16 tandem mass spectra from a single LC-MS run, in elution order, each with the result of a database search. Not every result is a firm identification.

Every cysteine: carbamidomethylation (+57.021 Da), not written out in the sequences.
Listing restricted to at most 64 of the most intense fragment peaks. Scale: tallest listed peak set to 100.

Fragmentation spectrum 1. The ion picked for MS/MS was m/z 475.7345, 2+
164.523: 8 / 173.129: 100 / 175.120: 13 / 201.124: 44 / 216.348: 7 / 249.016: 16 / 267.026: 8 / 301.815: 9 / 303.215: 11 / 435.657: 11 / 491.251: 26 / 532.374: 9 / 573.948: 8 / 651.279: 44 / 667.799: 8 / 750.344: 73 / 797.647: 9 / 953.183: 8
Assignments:
* 491.251 = y5
* 651.279 = y6
* 750.344 = y7
* 201.124 = b2
* 173.129 = a2
Likeliest peptide: TVVCGSEAK [0.90]
Elemental formula: C38H67N11O15S
Error: +0.6 ppm
Backbone bonds with an ion: 3 of 8
Protein: Dihydropteroate synthase (folP, O67448)
Species: Aquifex aeolicus
Observed mass: 949.454 Da

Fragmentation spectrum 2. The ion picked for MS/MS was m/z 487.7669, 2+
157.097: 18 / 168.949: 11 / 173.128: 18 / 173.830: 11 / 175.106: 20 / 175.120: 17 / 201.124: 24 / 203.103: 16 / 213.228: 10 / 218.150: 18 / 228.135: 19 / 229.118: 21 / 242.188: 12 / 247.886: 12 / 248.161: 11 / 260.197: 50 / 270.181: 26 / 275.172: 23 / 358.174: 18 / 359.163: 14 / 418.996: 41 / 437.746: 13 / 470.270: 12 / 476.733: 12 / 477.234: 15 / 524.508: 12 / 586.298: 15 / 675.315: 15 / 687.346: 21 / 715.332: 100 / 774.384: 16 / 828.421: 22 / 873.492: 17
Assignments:
* 260.197 = y2
* 359.163 = b3
* 586.298 = b5
* 715.332 = b6
* 358.174 = b6²⁺
* 828.421 = b7
* 242.188 = y2-H2O
* 687.346 = a6
Likeliest peptide: SRDINEIK [0.25]
Observed mass: 973.519 Da

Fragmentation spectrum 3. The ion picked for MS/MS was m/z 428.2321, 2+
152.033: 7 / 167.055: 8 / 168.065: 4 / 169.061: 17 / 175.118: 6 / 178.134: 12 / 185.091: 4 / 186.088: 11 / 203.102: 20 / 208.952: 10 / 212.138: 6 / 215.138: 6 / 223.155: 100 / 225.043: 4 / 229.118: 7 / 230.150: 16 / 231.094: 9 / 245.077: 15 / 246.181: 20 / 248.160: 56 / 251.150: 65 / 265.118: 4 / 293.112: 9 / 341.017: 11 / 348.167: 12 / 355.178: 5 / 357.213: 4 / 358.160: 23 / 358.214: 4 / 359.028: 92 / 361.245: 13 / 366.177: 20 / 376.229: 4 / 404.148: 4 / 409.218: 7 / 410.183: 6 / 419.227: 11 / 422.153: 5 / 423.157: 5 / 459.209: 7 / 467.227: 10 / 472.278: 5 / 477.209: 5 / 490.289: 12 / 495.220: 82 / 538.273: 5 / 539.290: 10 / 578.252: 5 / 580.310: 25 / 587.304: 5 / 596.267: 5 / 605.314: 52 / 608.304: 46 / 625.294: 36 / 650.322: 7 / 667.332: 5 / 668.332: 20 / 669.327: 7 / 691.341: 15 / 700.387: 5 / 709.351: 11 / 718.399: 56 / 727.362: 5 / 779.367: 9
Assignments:
* 248.160 = y2
* 361.245 = y3
* 490.289 = y4
* 718.399 = y6
* 366.177 = b3
* 495.220 = b4
* 608.304 = b5
* 709.351 = b6
* 355.178 = b6²⁺
* 230.150 = y2-H2O
* 472.278 = y4-H2O
* 700.387 = y6-H2O
* 348.167 = b3-H2O
* 477.209 = b4-H2O
* 691.341 = b6-H2O
* 467.227 = a4
* 580.310 = a5
* 419.227 = parent-H2O²⁺
* 358.160 = int VEE
Likeliest peptide: HVEELTK [0.70] / VHEELTK [0.05]
Observed mass: 854.450 Da

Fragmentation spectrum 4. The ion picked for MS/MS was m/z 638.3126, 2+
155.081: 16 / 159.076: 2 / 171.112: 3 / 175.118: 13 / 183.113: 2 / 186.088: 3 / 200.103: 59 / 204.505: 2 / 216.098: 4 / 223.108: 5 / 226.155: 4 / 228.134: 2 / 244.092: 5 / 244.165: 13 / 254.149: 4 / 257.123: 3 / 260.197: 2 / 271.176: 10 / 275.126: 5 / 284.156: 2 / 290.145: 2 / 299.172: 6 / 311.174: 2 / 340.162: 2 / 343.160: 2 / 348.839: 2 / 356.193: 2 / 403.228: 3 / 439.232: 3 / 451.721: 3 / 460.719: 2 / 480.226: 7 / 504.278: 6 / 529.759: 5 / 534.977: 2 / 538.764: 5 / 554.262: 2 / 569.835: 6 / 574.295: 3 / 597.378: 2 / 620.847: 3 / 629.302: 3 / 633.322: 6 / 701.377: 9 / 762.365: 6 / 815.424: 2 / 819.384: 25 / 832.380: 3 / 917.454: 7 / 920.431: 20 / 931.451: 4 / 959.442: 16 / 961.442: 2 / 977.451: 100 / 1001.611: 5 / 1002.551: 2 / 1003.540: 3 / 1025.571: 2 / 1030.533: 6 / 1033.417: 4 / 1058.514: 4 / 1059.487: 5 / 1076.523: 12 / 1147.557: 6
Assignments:
* 175.118 = y1
* 290.145 = y2
* 403.228 = y3
* 504.278 = y4
* 244.092 = b2
* 216.098 = a2
* 629.302 = parent-H2O²⁺
Likeliest peptide: NEIAETNTLDR [0.90]
Elemental formula: C51H86N16O22
Error: +0.3 ppm
Backbone bonds with an ion: 5 of 10
Protein: Cyclic nucleotide binding protein (aq_2107, O67874)
Species: Aquifex aeolicus
Observed mass: 1274.611 Da

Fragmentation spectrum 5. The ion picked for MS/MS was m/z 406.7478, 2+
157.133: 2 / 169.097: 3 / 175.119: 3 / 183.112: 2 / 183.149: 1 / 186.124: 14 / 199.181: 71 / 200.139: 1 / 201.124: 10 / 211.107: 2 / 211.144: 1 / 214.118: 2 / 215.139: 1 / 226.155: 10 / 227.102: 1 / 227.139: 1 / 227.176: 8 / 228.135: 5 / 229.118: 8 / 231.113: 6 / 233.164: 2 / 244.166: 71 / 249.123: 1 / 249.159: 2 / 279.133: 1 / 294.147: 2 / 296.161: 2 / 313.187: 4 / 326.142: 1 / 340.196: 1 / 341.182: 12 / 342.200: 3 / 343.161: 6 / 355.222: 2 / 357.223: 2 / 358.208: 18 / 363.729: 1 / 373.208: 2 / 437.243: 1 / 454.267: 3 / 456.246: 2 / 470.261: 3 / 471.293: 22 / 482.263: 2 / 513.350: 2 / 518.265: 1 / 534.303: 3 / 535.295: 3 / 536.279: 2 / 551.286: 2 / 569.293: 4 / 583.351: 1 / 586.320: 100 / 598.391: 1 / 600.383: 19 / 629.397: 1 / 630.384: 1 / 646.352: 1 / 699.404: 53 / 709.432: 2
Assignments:
* 244.166 = y2
* 358.208 = y3
* 471.293 = y4
* 586.320 = y5
* 699.404 = y6
* 227.176 = b2
* 342.200 = b3
* 226.155 = y2-H2O
* 227.139 = y2-NH3
* 340.196 = y3-H2O
* 341.182 = y3-NH3
* 454.267 = y4-NH3
* 569.293 = y5-NH3
* 199.181 = a2
* 200.139 = int IN-CO
* 201.124 = int ID-CO
* 228.135 = int IN
* 229.118 = int ID
* 343.161 = int DIN
* 456.246 = int IDIN
Likeliest peptide: IIDINPK [0.99]
Elemental formula: C37H65N9O11
Error: +0.9 ppm
Backbone bonds with an ion: 5 of 6
Protein: Small ribosomal subunit protein bS1 (rpsA, O67462)
Species: Aquifex aeolicus
Observed mass: 811.481 Da

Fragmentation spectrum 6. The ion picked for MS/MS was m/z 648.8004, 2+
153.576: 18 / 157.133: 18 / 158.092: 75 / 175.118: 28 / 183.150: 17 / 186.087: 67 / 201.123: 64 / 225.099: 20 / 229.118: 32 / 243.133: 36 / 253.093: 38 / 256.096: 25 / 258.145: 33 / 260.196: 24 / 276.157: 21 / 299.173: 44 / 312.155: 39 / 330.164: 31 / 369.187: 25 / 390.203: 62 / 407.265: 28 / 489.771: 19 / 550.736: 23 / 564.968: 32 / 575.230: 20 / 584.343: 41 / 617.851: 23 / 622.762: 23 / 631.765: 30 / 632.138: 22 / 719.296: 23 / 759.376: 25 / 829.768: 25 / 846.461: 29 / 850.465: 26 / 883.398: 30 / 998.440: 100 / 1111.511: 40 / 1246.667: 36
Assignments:
* 276.157 = y2
* 883.398 = y7
* 998.440 = y8
* 1111.511 = y9
* 186.087 = b2
* 299.173 = b3
* 258.145 = y2-H2O
* 158.092 = a2
Likeliest peptide: NALDSEYEVEK [0.90]
Elemental formula: C55H85N13O23
Error: -1.4 ppm
Backbone bonds with an ion: 4 of 10
Protein: Flagellar hook-associated protein 1 (flgK, O67578)
Species: Aquifex aeolicus
Observed mass: 1295.586 Da

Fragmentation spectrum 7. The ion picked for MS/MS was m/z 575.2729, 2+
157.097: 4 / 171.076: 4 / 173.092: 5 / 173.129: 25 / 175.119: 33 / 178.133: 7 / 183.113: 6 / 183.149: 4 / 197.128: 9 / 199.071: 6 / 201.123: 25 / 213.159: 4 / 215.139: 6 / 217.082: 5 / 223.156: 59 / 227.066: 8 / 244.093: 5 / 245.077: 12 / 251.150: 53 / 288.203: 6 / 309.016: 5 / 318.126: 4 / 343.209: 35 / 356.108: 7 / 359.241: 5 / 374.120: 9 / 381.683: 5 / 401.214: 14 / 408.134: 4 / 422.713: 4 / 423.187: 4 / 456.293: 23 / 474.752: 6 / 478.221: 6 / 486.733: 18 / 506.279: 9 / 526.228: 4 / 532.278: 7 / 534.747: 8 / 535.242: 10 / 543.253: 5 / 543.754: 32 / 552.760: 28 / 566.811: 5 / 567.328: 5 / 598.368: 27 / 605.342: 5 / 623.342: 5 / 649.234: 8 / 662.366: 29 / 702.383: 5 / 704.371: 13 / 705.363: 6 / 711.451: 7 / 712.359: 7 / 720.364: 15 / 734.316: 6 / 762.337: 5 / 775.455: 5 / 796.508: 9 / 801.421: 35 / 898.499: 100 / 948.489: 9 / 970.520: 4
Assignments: no ion series assigned
Likeliest peptide: none found
Observed mass: 1148.531 Da

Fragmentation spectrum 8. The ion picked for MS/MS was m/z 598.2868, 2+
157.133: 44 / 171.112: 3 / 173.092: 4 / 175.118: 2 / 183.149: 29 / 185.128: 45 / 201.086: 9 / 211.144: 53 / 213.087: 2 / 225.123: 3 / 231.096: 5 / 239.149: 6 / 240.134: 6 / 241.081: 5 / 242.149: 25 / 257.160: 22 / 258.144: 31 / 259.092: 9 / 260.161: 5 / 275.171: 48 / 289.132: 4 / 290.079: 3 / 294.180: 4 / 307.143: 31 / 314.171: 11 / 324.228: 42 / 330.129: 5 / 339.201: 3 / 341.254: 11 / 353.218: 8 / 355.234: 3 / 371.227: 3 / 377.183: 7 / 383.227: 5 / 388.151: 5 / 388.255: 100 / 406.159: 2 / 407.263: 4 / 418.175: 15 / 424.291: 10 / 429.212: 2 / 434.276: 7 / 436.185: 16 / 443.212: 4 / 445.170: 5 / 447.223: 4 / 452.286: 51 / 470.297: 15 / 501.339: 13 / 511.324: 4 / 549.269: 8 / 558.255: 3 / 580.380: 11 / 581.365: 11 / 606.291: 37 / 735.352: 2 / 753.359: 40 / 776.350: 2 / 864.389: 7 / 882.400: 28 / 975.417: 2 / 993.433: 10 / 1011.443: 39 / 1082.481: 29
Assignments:
* 307.143 = y2
* 436.185 = y3
* 549.269 = y4
* 606.291 = y5
* 753.359 = y6
* 377.183 = y6²⁺
* 882.400 = y7
* 1011.443 = y8
* 1082.481 = y9
* 185.128 = b2
* 314.171 = b3
* 443.212 = b4
* 289.132 = y2-H2O
* 418.175 = y3-H2O
* 735.352 = y6-H2O
* 864.389 = y7-H2O
* 993.433 = y8-H2O
* 157.133 = a2
* 330.129 = int AEE
* 388.151 = int EEF-H2O
* 406.159 = int EEF
* 447.223 = int EFGL
Likeliest peptide: LAEEFGLECK [0.99]
Elemental formula: C52H82N12O18S
Error: -0.0 ppm
Backbone bonds with an ion: 8 of 9
Protein: Probable cytosol aminopeptidase (pepA, O67868)
Species: Aquifex aeolicus
Observed mass: 1194.559 Da

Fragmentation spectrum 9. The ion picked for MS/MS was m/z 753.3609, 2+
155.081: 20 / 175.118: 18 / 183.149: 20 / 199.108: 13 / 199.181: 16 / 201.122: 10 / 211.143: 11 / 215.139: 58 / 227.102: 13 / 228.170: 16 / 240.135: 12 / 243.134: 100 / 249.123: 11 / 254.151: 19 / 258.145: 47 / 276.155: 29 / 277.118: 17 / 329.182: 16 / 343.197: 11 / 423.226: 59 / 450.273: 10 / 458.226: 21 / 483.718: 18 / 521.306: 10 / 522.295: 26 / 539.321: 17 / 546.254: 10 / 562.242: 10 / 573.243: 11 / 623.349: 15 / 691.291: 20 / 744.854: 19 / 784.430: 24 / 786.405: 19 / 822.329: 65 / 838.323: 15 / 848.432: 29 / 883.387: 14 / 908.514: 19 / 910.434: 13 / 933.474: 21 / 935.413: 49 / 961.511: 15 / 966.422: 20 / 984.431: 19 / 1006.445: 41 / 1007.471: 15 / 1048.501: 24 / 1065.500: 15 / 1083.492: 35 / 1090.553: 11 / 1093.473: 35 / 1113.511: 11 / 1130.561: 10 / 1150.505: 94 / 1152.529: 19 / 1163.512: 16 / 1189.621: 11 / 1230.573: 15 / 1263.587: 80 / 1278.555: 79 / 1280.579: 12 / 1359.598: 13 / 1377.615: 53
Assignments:
* 276.155 = y2
* 423.226 = y3
* 522.295 = y4
* 623.349 = y5
* 786.405 = y6
* 933.474 = y7
* 1048.501 = y8
* 1163.512 = y9
* 1278.555 = y10
* 1377.615 = y11
* 228.170 = b2
* 343.197 = b3
* 458.226 = b4
* 573.243 = b5
* 883.387 = b7
* 984.431 = b8
* 1083.492 = b9
* 1230.573 = b10
* 1359.598 = b11
* 258.145 = y2-H2O
* 211.143 = b2-NH3
* 966.422 = b8-H2O
* 483.718 = b8-H2O²⁺
* 1065.500 = b9-H2O
* 744.854 = parent-NH3²⁺
Likeliest peptide: KVDDDFYTVFEK [0.99]
Elemental formula: C70H100N14O23
Error: -0.9 ppm
Backbone bonds with an ion: 11 of 11
Protein: sulfiredoxin (aq_324, O66661)
Species: Aquifex aeolicus
Observed mass: 1504.707 Da
Probable second peptide in the scan: IELGSAIMEEEER (2+), giving y1 175.118, b2 243.134, y5 691.291, y6 822.329, y7 935.413, y10 1150.505, y11 1263.587

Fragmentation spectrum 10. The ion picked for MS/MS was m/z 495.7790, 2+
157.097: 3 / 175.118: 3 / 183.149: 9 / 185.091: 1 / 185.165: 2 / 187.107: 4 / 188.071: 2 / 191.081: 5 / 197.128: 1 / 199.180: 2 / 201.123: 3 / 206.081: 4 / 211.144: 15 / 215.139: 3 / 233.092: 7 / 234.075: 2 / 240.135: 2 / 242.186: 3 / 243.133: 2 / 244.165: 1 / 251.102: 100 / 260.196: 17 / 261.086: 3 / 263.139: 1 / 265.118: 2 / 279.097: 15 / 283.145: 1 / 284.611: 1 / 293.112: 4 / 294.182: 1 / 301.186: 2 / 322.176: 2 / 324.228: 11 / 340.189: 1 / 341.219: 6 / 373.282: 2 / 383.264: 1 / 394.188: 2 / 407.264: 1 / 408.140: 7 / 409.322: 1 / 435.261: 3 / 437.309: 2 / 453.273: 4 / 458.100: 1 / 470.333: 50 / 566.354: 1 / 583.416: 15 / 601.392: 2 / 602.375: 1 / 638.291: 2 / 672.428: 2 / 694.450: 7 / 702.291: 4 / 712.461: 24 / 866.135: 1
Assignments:
* 260.196 = y2
* 373.282 = y3
* 470.333 = y4
* 583.416 = y5
* 712.461 = y6
* 279.097 = b2
* 408.140 = b3
* 242.186 = y2-H2O
* 694.450 = y6-H2O
* 261.086 = b2-H2O
* 251.102 = a2
* 183.149 = int IP-CO
* 211.144 = int IP
* 215.139 = int EI-CO
* 243.133 = int EI
* 265.118 = int YE-CO
* 293.112 = int YE
* 322.176 = int EIP-H2O
* 324.228 = int IPI
* 340.189 = int EIP
* 437.309 = int IPIL
* 453.273 = int EIPI
Likeliest peptide: DYEIPILK [0.99]
Elemental formula: C47H75N9O14
Error: +0.1 ppm
Backbone bonds with an ion: 5 of 7
Protein: Uncharacterized protein (aq_1773, O67649)
Species: Aquifex aeolicus
Observed mass: 989.543 Da

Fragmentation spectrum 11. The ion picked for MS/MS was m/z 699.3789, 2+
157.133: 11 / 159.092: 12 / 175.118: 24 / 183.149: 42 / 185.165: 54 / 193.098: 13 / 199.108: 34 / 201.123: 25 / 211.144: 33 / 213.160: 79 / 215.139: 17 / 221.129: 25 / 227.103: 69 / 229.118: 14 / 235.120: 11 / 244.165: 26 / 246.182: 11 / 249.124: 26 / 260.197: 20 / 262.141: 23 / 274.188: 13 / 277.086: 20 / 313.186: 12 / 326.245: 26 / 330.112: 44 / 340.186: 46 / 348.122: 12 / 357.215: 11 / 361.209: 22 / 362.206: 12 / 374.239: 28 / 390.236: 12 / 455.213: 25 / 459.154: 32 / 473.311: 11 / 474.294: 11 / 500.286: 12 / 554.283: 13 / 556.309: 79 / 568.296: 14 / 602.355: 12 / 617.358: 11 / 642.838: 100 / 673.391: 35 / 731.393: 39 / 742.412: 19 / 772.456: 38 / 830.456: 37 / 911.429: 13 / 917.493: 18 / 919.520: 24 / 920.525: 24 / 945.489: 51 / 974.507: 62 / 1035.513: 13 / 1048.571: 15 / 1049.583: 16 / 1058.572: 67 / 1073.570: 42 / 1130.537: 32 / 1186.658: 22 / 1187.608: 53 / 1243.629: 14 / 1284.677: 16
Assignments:
* 260.197 = y2
* 374.239 = y3
* 473.311 = y4
* 602.355 = y5
* 731.393 = y6
* 830.456 = y7
* 945.489 = y8
* 1058.572 = y9
* 1187.608 = y10
* 1284.677 = y11
* 642.838 = y11²⁺
* 211.144 = b2
* 340.186 = b3
* 568.296 = b5
* 357.215 = y3-NH3
* 183.149 = a2
* 455.213 = int PELD
* 554.283 = int PELDV
Likeliest peptide: LPELDVEEVNIK [0.99]
Elemental formula: C62H104N14O22
Error: -1.2 ppm
Backbone bonds with an ion: 10 of 11
Protein: Probable glycine dehydrogenase (decarboxylating) subunit 2 (gcvPB, O67740)
Species: Aquifex aeolicus
Observed mass: 1396.743 Da
Probable second peptide in the scan: EAM(ox)EFVAQIVDK (2+), giving y2 262.141, b3 348.122, y3 361.209, y4 474.294, y6 673.391, y7 772.456, y8 919.520, y9 1048.571

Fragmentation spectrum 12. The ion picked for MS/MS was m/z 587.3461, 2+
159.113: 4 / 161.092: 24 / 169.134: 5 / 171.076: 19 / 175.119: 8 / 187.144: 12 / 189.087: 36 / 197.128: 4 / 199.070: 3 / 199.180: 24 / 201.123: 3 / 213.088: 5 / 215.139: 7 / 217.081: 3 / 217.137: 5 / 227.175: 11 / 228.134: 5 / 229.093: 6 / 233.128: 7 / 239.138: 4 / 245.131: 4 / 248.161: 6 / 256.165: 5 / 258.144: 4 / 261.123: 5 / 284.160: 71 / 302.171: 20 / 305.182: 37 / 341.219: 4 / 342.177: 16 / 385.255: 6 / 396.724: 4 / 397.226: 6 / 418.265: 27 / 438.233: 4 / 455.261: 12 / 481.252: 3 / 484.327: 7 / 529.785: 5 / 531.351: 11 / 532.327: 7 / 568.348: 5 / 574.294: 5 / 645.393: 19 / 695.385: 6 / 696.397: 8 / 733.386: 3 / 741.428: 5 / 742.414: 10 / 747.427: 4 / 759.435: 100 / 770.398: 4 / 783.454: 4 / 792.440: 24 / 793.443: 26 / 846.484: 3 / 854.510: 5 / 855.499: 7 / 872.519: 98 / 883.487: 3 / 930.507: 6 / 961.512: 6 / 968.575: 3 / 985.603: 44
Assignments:
* 248.161 = y2
* 305.182 = y3
* 418.265 = y4
* 531.351 = y5
* 645.393 = y6
* 759.435 = y7
* 872.519 = y8
* 985.603 = y9
* 189.087 = b2
* 302.171 = b3
* 741.428 = y7-H2O
* 742.414 = y7-NH3
* 854.510 = y8-H2O
* 855.499 = y8-NH3
* 968.575 = y9-NH3
* 171.076 = b2-H2O
* 284.160 = b3-H2O
* 161.092 = a2
* 187.144 = int TL-CO
* 197.128 = int TL-H2O
* 199.180 = int LL-CO
* 215.139 = int TL
* 227.175 = int LL
* 228.134 = int LN
* 229.093 = int NN
* 341.219 = int LLN
* 342.177 = int LNN
* 455.261 = int LLNN
Likeliest peptide: STLLNNLLGTK [0.99]
Elemental formula: C51H92N14O17
Error: +1.0 ppm
Backbone bonds with an ion: 8 of 10
Protein: GTPase Era (era, O67800)
Species: Aquifex aeolicus
Observed mass: 1172.678 Da

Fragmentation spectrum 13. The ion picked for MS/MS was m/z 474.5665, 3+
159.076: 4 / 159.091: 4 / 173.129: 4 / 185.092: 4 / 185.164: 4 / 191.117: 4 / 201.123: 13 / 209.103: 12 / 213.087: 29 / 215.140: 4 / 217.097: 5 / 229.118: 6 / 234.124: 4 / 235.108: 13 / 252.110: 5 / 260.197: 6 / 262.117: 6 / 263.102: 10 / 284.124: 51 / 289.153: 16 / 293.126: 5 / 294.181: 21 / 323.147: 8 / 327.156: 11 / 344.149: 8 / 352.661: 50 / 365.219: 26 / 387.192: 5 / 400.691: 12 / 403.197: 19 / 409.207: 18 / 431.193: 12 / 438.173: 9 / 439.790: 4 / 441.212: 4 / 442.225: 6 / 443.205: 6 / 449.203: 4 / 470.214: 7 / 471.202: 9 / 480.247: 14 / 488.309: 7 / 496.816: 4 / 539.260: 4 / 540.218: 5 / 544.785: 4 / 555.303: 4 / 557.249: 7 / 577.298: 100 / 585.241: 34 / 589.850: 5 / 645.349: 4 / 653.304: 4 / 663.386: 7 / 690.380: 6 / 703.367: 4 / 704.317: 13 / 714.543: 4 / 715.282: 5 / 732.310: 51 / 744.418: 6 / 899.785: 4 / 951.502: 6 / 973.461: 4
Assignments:
* 294.181 = y2
* 365.219 = y3
* 480.247 = y4
* 577.298 = y5
* 289.153 = y5²⁺
* 690.380 = y6
* 951.502 = y8
* 544.785 = y9²⁺
* 263.102 = b2
* 471.202 = b4
* 585.241 = b5
* 293.126 = b5²⁺
* 732.310 = b6
* 284.124 = b5-H2O²⁺
* 715.282 = b6-NH3
* 235.108 = a2
* 443.205 = a4
* 557.249 = a5
* 704.317 = a6
* 185.092 = int PD-CO
* 209.103 = int AH
* 213.087 = int PD
* 234.124 = int NF-CO
* 252.110 = int HN
* 262.117 = int NF
* 323.147 = int AHN
* 431.193 = int PDAF
* 438.173 = int DAHN
* 470.214 = int AHNF
Likeliest peptide: FDAHNFIPDAFK [0.99]
Elemental formula: C68H92N16O18
Error: +0.1 ppm
Backbone bonds with an ion: 9 of 11
Protein: UDP-N-acetylmuramoyl-tripeptide--D-alanyl-D-alanine ligase (murF, O67002)
Species: Aquifex aeolicus
Observed mass: 1420.678 Da

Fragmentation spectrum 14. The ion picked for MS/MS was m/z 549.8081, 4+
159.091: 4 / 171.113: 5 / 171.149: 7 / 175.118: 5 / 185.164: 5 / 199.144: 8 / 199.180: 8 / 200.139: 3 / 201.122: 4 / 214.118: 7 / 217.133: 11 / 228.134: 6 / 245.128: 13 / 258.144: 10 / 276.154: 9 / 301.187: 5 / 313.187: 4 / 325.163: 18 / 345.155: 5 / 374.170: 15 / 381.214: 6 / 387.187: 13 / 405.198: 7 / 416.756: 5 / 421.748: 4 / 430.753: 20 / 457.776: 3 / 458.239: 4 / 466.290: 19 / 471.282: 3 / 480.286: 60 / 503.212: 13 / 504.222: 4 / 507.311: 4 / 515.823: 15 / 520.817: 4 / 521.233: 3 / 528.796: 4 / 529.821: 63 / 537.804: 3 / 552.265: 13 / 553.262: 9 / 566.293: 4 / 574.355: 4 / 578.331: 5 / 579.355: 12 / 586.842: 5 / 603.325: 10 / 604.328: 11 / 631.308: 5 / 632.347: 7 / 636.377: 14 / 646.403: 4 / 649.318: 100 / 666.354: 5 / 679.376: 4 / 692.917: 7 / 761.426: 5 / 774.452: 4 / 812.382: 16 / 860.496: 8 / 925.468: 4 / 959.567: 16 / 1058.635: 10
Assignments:
* 276.154 = y2
* 405.198 = y3
* 552.265 = y4
* 649.318 = y5
* 325.163 = y5²⁺
* 812.382 = y6
* 925.468 = y7
* 646.403 = b6
* 761.426 = b7
* 860.496 = b8
* 430.753 = b8²⁺
* 959.567 = b9
* 480.286 = b9²⁺
* 1058.635 = b10
* 529.821 = b10²⁺
* 579.355 = b11²⁺
* 636.377 = b12²⁺
* 692.917 = b13²⁺
* 774.452 = b14²⁺
* 258.144 = y2-H2O
* 387.187 = y3-H2O
* 631.308 = y5-H2O
* 421.748 = b8-H2O²⁺
* 471.282 = b9-H2O²⁺
* 520.817 = b10-H2O²⁺
* 171.113 = int GI
* 171.149 = int VV-CO
* 199.144 = int VV
* 200.139 = int NL-CO
* 214.118 = int VN
* 217.133 = int PF-CO
* 228.134 = int NL
* 245.128 = int PF
* 313.187 = int VVN
* 374.170 = int PFE
* 503.212 = int PFEE
Likeliest peptide: HGIKPIDVVVVNLYPFEEK [0.99]
Elemental formula: C104H162N24O28
Error: +1.9 ppm
Backbone bonds with an ion: 12 of 18
Protein: Bifunctional purine biosynthesis protein PurH (purH, O67775)
Species: Aquifex aeolicus
Observed mass: 2195.203 Da

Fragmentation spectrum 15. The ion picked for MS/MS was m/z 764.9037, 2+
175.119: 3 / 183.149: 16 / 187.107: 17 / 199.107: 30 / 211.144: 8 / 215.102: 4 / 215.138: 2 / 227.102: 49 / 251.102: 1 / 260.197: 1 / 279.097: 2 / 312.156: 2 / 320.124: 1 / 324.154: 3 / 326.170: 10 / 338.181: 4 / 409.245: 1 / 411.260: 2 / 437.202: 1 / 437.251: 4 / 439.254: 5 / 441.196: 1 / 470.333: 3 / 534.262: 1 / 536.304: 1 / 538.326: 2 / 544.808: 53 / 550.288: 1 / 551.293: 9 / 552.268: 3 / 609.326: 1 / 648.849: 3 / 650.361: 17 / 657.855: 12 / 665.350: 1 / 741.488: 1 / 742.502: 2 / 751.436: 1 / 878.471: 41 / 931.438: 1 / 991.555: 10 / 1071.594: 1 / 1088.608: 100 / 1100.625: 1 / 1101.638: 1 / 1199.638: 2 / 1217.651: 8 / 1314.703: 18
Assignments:
* 175.119 = y1
* 338.181 = y2
* 437.251 = y3
* 551.293 = y4
* 650.361 = y5
* 878.471 = y7
* 991.555 = y8
* 1088.608 = y9
* 544.808 = y9²⁺
* 1217.651 = y10
* 609.326 = y10²⁺
* 1314.703 = y11
* 657.855 = y11²⁺
* 215.102 = b2
* 312.156 = b3
* 441.196 = b4
* 534.262 = y4-NH3
* 1199.638 = y10-H2O
* 648.849 = y11-H2O²⁺
* 187.107 = a2
* 183.149 = int PI-CO
* 199.107 = int PE-CO
* 211.144 = int PI
* 227.102 = int PE
* 324.154 = int PEP
* 326.170 = int VPE
* 439.254 = int PIDI
* 538.326 = int PIDIV
* 552.268 = int PEPID
* 665.350 = int PEPIDI
Likeliest peptide: DVPEPIDIVNVYR [0.99]
Elemental formula: C69H109N17O22
Error: -0.3 ppm
Backbone bonds with an ion: 10 of 12
Protein: CoA-binding domain-containing protein (aq_1869, O67717)
Species: Aquifex aeolicus
Observed mass: 1527.793 Da

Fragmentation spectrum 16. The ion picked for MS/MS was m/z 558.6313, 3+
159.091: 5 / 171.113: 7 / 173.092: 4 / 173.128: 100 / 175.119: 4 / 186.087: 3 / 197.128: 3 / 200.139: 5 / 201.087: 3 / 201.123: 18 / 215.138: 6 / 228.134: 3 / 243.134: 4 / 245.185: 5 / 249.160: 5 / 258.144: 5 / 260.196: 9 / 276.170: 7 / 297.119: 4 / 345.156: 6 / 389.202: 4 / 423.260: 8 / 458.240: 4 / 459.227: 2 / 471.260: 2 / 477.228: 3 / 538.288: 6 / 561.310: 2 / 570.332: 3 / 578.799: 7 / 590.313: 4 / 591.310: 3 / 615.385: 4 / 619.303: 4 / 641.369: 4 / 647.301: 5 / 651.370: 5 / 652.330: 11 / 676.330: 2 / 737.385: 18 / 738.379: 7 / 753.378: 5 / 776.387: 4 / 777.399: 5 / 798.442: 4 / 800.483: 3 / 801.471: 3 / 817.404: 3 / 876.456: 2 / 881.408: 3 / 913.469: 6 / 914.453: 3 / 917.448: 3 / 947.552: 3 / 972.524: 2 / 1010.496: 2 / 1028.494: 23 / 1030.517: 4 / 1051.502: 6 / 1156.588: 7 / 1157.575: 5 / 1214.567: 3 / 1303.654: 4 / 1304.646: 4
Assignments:
* 260.196 = y2
* 423.260 = y3
* 538.288 = y4
* 651.370 = y5
* 798.442 = y6
* 913.469 = y7
* 1028.494 = y8
* 1156.588 = y9
* 578.799 = y9²⁺
* 1303.654 = y10
* 652.330 = y10²⁺
* 737.385 = y12²⁺
* 201.123 = b2
* 258.144 = b3
* 876.456 = b8
* 1010.496 = y8-H2O
* 173.128 = a2
* 171.113 = int LG
* 276.170 = int FK
Likeliest peptide: SLGIFKDDFLDYLK [0.99]
Elemental formula: C80H120N16O23
Error: +0.5 ppm
Backbone bonds with an ion: 11 of 13
Protein: Nicotinate phosphoribosyltransferase (aq_1056, O67155)
Species: Aquifex aeolicus
Observed mass: 1672.872 Da

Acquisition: Organism(s): Aquifex aeolicus. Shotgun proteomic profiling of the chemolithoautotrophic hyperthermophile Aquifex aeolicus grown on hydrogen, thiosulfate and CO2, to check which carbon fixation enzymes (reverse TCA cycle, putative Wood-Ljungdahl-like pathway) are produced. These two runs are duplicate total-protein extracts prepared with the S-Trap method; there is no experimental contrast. Recorded for this sample: strain: VF5; material: cells; medium: SME mineral medium with thiosulfate under H2/CO2; time: late exponential phase; extract: total protein extract (5% SDS), S-Trap digestion. Digest: trypsin. The spectra come from Q Exactive, and fragmentation was by HCD.